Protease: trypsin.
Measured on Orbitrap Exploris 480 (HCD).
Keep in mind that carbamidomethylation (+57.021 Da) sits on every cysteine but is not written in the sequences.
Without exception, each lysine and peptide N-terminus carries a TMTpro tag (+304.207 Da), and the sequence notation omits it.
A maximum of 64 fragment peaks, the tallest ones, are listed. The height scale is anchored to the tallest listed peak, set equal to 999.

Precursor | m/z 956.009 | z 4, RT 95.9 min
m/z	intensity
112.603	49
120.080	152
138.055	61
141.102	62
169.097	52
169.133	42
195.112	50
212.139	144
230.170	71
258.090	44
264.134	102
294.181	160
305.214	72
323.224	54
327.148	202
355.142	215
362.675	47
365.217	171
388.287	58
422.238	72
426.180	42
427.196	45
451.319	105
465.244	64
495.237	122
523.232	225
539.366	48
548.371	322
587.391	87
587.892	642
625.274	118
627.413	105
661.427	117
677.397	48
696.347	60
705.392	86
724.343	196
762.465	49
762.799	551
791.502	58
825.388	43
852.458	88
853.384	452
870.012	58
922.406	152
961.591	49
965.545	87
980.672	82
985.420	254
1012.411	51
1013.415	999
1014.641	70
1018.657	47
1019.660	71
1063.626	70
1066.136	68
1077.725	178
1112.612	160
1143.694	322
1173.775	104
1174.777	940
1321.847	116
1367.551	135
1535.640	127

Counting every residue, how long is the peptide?
26 residues in total.

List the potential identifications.
CCVECPPCPAPPVAGPSVFLFPPKPK, 99%

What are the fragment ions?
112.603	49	?
120.080	152	imm(F)
138.055	61	?
141.102	62	internal PA-CO
169.097	52	internal PA
169.133	42	?
195.112	50	internal PP
212.139	144	?
230.170	71	?
258.090	44	internal CP
264.134	102	?
294.181	160	internal PPV
305.214	72	tag ion
323.224	54	?
327.148	202	?
355.142	215	internal CPP
362.675	47	?
365.217	171	internal APPV
388.287	58	?
422.238	72	internal PPVAG
426.180	42	internal PCPA
427.196	45	?
451.319	105	y1+
465.244	64	b1+
495.237	122	?
523.232	225	internal PPCPA
539.366	48	y4++
548.371	322	y2+
587.391	87	?
587.892	642	y5++
625.274	118	b2+
627.413	105	internal PPK
661.427	117	y6++
677.397	48	?
696.347	60	a3+
705.392	86	?
724.343	196	b3+
762.465	49	?
762.799	551	y16+++
791.502	58	y8++
825.388	43	a4+
852.458	88	?
853.384	452	b4+
870.012	58	?
922.406	152	?
961.591	49	y12++
965.545	87	?
980.672	82	y3+
985.420	254	a5+
1012.411	51	?
1013.415	999	b5+
1014.641	70	?
1018.657	47	?
1019.660	71	?
1063.626	70	?
1066.136	68	?
1077.725	178	y4+
1112.612	160	?
1143.694	322	y16++
1173.775	104	?
1174.777	940	y5+
1321.847	116	y6+
1367.551	135	b8+
1535.640	127	b10+

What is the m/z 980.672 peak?
The ion y3+ accounts for m/z 980.672: the last 3 residues (KPK), charge 1+.

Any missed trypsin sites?
No.